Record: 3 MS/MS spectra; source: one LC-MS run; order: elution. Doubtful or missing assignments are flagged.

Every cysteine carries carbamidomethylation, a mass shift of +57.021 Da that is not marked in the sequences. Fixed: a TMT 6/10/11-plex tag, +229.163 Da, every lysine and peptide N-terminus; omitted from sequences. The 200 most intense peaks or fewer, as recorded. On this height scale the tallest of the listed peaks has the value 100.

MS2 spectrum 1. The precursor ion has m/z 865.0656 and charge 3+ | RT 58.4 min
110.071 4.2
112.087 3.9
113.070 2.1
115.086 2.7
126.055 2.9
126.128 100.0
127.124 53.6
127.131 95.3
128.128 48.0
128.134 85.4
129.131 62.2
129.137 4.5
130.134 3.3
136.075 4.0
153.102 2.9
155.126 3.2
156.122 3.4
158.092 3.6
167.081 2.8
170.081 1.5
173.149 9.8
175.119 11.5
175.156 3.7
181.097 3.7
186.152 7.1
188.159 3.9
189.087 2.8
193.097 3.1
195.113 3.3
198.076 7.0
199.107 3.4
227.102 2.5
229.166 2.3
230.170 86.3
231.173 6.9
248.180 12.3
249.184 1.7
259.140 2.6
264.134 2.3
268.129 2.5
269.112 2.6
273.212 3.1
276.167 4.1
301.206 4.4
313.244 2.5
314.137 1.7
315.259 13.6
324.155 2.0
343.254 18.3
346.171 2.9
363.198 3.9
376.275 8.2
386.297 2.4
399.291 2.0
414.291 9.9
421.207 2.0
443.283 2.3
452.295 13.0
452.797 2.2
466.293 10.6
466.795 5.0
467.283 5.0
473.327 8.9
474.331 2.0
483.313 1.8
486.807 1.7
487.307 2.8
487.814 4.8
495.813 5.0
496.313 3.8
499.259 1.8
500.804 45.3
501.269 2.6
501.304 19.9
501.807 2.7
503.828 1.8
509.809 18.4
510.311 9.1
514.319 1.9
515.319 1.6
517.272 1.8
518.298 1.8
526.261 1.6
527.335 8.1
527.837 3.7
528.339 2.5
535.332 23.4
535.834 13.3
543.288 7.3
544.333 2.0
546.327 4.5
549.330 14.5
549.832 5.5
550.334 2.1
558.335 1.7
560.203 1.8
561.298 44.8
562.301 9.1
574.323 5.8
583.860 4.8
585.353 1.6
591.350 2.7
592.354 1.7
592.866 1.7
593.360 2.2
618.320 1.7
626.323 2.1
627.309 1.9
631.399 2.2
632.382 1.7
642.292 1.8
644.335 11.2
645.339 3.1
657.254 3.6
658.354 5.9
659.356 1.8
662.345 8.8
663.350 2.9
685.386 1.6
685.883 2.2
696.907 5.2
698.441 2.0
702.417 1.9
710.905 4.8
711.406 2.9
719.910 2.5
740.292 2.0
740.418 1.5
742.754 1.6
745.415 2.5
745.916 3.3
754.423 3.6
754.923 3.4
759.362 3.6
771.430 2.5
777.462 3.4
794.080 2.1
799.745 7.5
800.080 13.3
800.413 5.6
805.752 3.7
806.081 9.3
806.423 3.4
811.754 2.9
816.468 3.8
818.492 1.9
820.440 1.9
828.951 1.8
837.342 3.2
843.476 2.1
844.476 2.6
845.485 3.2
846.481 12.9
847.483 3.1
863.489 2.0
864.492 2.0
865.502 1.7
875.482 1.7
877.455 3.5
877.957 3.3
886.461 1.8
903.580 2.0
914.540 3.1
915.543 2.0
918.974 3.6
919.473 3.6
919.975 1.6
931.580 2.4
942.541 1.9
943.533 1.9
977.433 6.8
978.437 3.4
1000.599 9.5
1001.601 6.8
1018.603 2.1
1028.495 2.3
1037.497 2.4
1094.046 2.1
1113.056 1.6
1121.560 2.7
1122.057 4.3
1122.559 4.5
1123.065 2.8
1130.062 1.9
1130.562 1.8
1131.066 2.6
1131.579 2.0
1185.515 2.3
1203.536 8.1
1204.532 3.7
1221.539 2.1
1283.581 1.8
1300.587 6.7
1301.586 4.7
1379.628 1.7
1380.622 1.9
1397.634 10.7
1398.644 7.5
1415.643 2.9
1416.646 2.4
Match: IACKS[Phospho]PPPESMDT[Phospho]PTSTR, probability 0.98
Protein: Proliferation marker protein Ki-67 (MKI67, P46013)
Annotated peaks: 175.119 [y1+], 276.167 [y2+], 363.198 [y3+], 561.298 [y5+], 343.254 [b1+], 414.291 [b2+], 574.323 [b3+], 931.580 [b4+], 466.293 [b4++], 158.092 [y1-NH3+], 259.140 [y2-NH3+], 346.171 [y3-NH3+], 543.288 [y5-H2O+], 644.335 [y6-H3PO4+], 759.362 [y7-H3PO4+], 977.433 [y9-H3PO4+], 1203.536 [y11-H3PO4+], 1300.587 [y12-H3PO4+], 1397.634 [y13-H3PO4+], 1000.599 [b5-H3PO4+], 500.804 [b5-H3PO4++], 549.330 [b6-H3PO4++], 710.905 [b9-H3PO4++], 754.423 [b10-H3PO4++], 877.455 [b12-H3PO4++], 315.259 [a1+], 386.297 [a2+], 546.327 [a3+], 903.580 [a4+], 314.137 [int PES], 324.155 [int PPE], 421.207 [int PPPE], 560.203 [int PESMD], 657.254 [int PPESMD], 112.087 [immonium R-NH3], 230.170 [cleaved tag], 126.128 [reporter], 127.124 [reporter], 127.131 [reporter], 128.128 [reporter], 128.134 [reporter], 129.131 [reporter], 129.137 [reporter], 130.134 [reporter], 231.173 [cleaved tag isotope], 466.795 [b4++ isotope], 501.304 [b5-H3PO4++ isotope], 501.807 [b5-H3PO4++ 2nd isotope], 549.832 [b6-H3PO4++ isotope], 550.334 [b6-H3PO4++ 2nd isotope], 562.301 [y5+ isotope], 645.339 [y6-H3PO4+ isotope], 711.406 [b9-H3PO4++ isotope], 754.923 [b10-H3PO4++ isotope], 877.957 [b12-H3PO4++ isotope], 978.437 [y9-H3PO4+ isotope], 1001.601 [b5-H3PO4+ isotope], 1204.532 [y11-H3PO4+ isotope], 1301.586 [y12-H3PO4+ isotope], 1398.644 [y13-H3PO4+ isotope]

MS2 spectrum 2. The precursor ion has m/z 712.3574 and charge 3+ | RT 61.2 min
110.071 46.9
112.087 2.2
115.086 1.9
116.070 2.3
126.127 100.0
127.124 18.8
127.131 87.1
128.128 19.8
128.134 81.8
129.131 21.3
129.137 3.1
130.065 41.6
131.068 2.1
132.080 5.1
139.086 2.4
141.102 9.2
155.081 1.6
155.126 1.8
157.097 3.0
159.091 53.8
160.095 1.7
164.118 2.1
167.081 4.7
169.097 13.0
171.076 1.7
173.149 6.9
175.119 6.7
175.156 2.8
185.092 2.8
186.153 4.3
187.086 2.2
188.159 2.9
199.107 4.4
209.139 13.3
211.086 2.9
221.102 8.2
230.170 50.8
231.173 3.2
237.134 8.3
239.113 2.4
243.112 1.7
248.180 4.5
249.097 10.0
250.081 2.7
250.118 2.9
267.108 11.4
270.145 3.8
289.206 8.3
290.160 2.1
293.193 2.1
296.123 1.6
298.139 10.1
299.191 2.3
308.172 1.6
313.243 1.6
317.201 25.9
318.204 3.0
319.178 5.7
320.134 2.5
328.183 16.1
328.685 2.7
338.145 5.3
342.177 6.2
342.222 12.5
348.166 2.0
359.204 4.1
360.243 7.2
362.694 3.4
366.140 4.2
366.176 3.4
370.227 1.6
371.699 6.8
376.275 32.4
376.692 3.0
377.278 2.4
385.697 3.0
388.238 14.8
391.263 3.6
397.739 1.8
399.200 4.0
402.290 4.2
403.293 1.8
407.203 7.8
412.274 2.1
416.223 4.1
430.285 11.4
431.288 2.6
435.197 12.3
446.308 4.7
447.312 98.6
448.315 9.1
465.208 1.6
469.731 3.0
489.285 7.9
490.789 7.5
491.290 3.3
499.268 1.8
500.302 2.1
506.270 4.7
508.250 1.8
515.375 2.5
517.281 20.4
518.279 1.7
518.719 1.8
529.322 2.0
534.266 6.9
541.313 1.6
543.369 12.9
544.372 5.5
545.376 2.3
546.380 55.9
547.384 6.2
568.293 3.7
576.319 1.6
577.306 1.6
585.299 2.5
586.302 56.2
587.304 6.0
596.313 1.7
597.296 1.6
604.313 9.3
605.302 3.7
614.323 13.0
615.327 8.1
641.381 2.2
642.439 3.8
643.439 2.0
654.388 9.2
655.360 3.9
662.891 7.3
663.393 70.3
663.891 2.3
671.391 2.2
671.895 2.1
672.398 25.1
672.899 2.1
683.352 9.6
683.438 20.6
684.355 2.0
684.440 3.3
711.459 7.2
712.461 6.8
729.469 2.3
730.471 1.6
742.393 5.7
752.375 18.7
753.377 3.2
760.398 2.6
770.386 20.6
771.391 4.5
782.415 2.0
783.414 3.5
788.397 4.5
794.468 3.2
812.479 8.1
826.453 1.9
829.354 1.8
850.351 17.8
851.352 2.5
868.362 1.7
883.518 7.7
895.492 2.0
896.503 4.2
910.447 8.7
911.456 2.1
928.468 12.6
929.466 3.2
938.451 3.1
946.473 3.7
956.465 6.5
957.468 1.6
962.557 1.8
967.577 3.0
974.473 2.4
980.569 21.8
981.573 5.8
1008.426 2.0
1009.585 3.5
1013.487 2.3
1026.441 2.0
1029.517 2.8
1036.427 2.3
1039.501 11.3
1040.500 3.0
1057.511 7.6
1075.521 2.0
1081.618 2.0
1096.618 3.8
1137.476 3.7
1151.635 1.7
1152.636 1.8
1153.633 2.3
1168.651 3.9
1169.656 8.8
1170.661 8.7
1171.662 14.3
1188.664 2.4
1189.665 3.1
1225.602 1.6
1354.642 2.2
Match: SAES[Phospho]PSWTPAEHVAK, probability 0.70 / SAESPS[Phospho]WTPAEHVAK, probability 0.15 / SAESPSWT[Phospho]PAEHVAK, probability 0.15
The site of the modification is ambiguous.
Protein: Origin recognition complex subunit 1 (ORC1, Q13415)
Annotated peaks (best match): 376.275 [y1+], 447.312 [y2+], 546.380 [y3+], 683.438 [y4+], 342.222 [y4++], 812.479 [y5+], 883.518 [y6+], 980.569 [y7+], 490.789 [y7++], 1081.618 [y8+], 541.313 [y8++], 317.201 [b1+], 388.238 [b2+], 517.281 [b3+], 868.362 [b6+], 430.285 [y2-NH3+], 794.468 [y5-H2O+], 397.739 [y5-H2O++], 962.557 [y7-H2O+], 370.227 [b2-H2O+], 499.268 [b3-H2O+], 586.302 [b4-H3PO4+], 683.352 [b5-H3PO4+], 770.386 [b6-H3PO4+], 850.351 [b6-H2O+], 956.465 [b7-H3PO4+], 1036.427 [b7-H2O+], 1057.511 [b8-H3PO4+], 1137.476 [b8-H2O+], 1225.602 [b10-H3PO4+], 1354.642 [b11-H3PO4+], 289.206 [a1+], 360.243 [a2+], 489.285 [a3+], 141.102 [int PA-CO], 157.097 [int PS-CO], 167.081 [int PS-H2O], 169.097 [int PA], 185.092 [int PS], 199.107 [int TP], 209.139 [int HV-CO], 237.134 [int HV], 239.113 [int EH-CO], 249.097 [int EH-H2O], 267.108 [int EH], 270.145 [int TPA], 298.139 [int PAE], 308.172 [int HVA], 320.134 [int AEH-H2O], 338.145 [int AEH], 348.166 [int EHV-H2O], 366.176 [int EHV], 435.197 [int PAEH], 534.266 [int PAEHV], 605.302 [int PAEHVA], 110.071 [immonium H], 159.091 [immonium W], 230.170 [cleaved tag], 126.127 [reporter], 127.124 [reporter], 127.131 [reporter], 128.128 [reporter], 128.134 [reporter], 129.131 [reporter], 129.137 [reporter], 160.095 [immonium W isotope], 231.173 [cleaved tag isotope], 318.204 [b1+ isotope], 377.278 [y1+ isotope], 431.288 [y2-NH3+ isotope], 448.315 [y2+ isotope], 491.290 [y7++ isotope], 547.384 [y3+ isotope], 587.304 [b4-H3PO4+ isotope], 684.355 [b5-H3PO4+ isotope], 684.440 [y4+ isotope], 771.391 [b6-H3PO4+ isotope], 851.352 [b6-H2O+ isotope], 957.468 [b7-H3PO4+ isotope], 981.573 [y7+ isotope]

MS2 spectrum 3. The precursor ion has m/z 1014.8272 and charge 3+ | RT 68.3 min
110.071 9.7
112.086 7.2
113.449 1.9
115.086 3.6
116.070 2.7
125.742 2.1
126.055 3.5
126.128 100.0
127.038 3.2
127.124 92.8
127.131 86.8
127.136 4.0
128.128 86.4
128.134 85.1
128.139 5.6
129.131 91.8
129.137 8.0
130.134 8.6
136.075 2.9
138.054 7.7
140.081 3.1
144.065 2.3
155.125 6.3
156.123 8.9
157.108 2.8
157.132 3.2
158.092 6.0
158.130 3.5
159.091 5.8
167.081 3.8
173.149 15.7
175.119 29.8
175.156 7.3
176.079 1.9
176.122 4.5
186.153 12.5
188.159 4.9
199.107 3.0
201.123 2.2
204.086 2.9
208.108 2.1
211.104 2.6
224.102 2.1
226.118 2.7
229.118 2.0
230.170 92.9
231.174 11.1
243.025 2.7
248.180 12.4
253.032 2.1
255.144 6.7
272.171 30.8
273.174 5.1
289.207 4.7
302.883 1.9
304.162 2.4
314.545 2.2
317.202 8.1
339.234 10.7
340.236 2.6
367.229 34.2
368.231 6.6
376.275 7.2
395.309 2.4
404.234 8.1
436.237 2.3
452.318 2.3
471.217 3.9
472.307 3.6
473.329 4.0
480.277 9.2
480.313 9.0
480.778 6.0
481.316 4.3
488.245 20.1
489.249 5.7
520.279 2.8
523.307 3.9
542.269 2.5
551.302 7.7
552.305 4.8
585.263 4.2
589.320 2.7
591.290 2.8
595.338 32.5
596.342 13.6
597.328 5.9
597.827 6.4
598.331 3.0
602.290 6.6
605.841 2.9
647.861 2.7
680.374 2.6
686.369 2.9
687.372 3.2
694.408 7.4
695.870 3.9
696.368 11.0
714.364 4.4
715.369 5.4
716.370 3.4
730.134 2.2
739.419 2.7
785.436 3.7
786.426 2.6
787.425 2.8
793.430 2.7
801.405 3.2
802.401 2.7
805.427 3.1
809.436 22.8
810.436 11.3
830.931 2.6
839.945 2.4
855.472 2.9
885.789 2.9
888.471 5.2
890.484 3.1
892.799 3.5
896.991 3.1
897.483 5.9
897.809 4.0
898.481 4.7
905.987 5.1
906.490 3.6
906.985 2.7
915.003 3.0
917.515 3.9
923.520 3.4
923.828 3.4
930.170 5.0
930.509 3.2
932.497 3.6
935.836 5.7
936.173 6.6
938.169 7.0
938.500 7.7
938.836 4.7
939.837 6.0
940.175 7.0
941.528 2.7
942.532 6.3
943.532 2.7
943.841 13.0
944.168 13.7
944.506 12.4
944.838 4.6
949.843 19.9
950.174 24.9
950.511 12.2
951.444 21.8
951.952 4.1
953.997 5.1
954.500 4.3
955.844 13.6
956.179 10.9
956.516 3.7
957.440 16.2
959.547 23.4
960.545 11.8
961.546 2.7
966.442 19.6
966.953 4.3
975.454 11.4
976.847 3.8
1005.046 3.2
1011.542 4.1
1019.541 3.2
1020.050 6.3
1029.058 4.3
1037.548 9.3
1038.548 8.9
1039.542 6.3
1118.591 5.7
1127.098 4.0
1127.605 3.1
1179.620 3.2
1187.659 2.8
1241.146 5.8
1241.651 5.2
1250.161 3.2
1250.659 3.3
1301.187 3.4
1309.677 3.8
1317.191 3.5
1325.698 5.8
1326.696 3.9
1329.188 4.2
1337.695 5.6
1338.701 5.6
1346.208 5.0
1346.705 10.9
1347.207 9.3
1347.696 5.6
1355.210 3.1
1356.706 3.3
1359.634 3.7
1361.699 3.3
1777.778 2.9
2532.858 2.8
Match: HLDVDLDRQS[Phospho]LSS[Phospho]IDKNPSER, probability 0.50 / HLDVDLDRQS[Phospho]LS[Phospho]SIDKNPSER, probability 0.45
The site of the modification is ambiguous.
Protein: Brefeldin A-inhibited guanine nucleotide-exchange protein 2 (ARFGEF2, Q9Y6D5)
Annotated peaks (best match): 175.119 [y1+], 304.162 [y2+], 488.245 [y4+], 602.290 [y5+], 959.547 [y6+], 480.277 [y6++], 1187.659 [y8+], 367.229 [b1+], 480.313 [b2+], 595.338 [b3+], 694.408 [b4+], 809.436 [b5+], 1037.548 [b7+], 597.328 [b8++], 801.405 [b11++], 157.108 [y1-H2O+], 158.092 [y1-NH3+], 471.217 [y4-NH3+], 585.263 [y5-NH3+], 941.528 [y6-H2O+], 1019.541 [b7-H2O+], 695.870 [b10-H3PO4++], 339.234 [a1+], 452.318 [a2+], 110.071 [immonium H], 112.086 [immonium R-NH3], 230.170 [cleaved tag], 126.128 [reporter], 127.124 [reporter], 127.131 [reporter], 127.136 [reporter], 128.128 [reporter], 128.134 [reporter], 128.139 [reporter], 129.131 [reporter], 129.137 [reporter], 130.134 [reporter], 176.122 [y1+ isotope], 231.174 [cleaved tag isotope], 340.236 [a1+ isotope], 368.231 [b1+ isotope], 480.778 [y6++ isotope], 481.316 [b2+ isotope], 489.249 [y4+ isotope], 596.342 [b3+ isotope], 597.827 [b8++ isotope], 598.331 [b8++ 2nd isotope], 810.436 [b5+ isotope], 960.545 [y6+ isotope], 961.546 [y6+ 2nd isotope], 1038.548 [b7+ isotope]

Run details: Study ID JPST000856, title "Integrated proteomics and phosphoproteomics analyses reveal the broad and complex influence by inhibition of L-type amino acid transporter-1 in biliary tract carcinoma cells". Sample species: Homo sapiens. Recorded for this sample: strain: HuCCT1; material: biliary tract cancer cells; extract: IMAC phosphopeptide enrichment. Digested with trypsin. The mass spectrometer used for acquisition was Q Exactive.